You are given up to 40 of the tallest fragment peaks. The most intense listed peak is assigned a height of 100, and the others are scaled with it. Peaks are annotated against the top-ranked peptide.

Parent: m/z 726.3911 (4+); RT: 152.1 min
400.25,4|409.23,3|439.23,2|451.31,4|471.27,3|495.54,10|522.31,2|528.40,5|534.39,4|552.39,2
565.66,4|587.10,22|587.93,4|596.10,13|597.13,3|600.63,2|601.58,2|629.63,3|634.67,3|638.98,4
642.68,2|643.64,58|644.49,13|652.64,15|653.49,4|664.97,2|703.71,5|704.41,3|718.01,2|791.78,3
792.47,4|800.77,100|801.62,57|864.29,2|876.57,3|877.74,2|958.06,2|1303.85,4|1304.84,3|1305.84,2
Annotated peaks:
400.25 y4
471.27 y5
703.71 y14²⁺
800.77 y16²⁺
876.57 b5
495.54 b6²⁺
596.10 b8²⁺
1303.85 b9
652.64 b9²⁺
587.10 b8-H2O²⁺
1304.84 b9 iso1
Best hit: (+304.21)-SLEEILNSIPPPPPPAMTNEAGAPR, 0.90
Modifications: a TMTpro tag on the N-terminus | Bond coverage: 7 of 24 | Source protein: Structural maintenance of chromosomes protein 4 (SMC4, Q9NTJ3) | Position in protein: 57-81 | Taxon: Homo sapiens | Measured neutral mass: 2901.535 Da

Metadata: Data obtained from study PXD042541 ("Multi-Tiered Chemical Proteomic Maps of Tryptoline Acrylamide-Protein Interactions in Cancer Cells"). The sample under study is from Homo sapiens. Proteins were proteolysed with trypsin. How were the ions fragmented? By CID. Fragment m/z values are accurate only to about 0.5.